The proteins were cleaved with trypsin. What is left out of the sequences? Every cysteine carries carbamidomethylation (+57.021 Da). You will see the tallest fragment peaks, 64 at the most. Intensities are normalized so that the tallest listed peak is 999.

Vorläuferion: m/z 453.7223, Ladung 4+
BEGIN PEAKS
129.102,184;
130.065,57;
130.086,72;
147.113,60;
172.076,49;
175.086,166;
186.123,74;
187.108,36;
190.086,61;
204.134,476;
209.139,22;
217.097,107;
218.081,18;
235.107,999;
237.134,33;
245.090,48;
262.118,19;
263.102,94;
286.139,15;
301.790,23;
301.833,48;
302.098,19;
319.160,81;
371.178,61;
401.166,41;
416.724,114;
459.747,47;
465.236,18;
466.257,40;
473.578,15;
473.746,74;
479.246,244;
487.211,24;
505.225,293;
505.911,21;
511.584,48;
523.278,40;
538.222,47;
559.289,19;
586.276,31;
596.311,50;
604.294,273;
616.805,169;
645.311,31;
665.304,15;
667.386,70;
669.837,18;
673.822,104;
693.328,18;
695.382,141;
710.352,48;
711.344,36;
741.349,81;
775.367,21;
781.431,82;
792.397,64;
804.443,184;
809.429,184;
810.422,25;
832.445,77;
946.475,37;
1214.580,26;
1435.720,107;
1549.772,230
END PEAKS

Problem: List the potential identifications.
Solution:
1) DFNPDRLNVHVGEDGK: very high, 99%

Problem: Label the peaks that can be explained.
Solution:
  147.113 y1
  204.134 y2
  319.160 y3
  505.225 y5
  604.294 y6
  741.349 y7
  371.178 y7++
  669.837 y12++
  1435.720 y13
  479.246 y13+++
  1549.772 y14
  263.102 b2
  129.102 y1-H2O
  130.086 y1-NH3
  186.123 y2-H2O
  187.108 y2-NH3
  487.211 y5-H2O
  586.276 y6-H2O
  245.090 b2-H2O
  235.107 a2
  209.139 internal-VH-CO
  237.134 internal-VH
  262.118 internal-FN
  286.139 internal-VGE
  302.098 internal-GED
  401.166 internal-VGED
  596.311 internal-PDRLN
  695.382 internal-PDRLNV